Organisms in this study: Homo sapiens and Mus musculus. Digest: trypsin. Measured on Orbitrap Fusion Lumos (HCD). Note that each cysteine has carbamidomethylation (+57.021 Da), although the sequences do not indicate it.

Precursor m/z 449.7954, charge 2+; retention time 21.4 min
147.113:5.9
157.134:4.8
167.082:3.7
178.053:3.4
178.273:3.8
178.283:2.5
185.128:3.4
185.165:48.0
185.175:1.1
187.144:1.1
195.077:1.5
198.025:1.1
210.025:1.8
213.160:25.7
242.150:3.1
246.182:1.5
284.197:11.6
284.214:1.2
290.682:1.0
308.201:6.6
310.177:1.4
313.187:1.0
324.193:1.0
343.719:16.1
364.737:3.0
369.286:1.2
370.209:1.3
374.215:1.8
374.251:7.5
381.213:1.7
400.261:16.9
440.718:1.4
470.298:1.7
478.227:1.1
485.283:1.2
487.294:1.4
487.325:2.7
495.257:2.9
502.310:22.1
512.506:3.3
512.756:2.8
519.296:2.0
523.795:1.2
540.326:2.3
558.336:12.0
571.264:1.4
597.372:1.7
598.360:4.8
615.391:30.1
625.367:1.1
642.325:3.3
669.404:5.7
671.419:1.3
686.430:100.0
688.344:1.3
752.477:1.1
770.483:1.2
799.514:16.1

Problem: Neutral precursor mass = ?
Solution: A neutral mass of 897.576 Da follows from (m/z − 1.00728) × 2.

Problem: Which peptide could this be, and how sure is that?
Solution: VLALQARK
Reliability: 98%
Not ruled out: none found

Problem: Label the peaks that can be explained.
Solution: 147.113 y1, 157.134 internal LA-CO, 185.128 internal LA, 185.165 a2, 213.160 b2, 242.150 internal LQ, 284.197 b3, 308.201 y5++, 313.187 internal ALQ, 343.719 y6++, 374.251 y3, 400.261 y7++, 485.283 y4-NH3, 502.310 y4, 615.391 y5, 669.404 y6-NH3, 686.430 y6, 752.477 b7, 799.514 y7

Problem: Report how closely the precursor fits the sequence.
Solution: Calculation gives m/z 449.7953, hence an error of +0.3 ppm.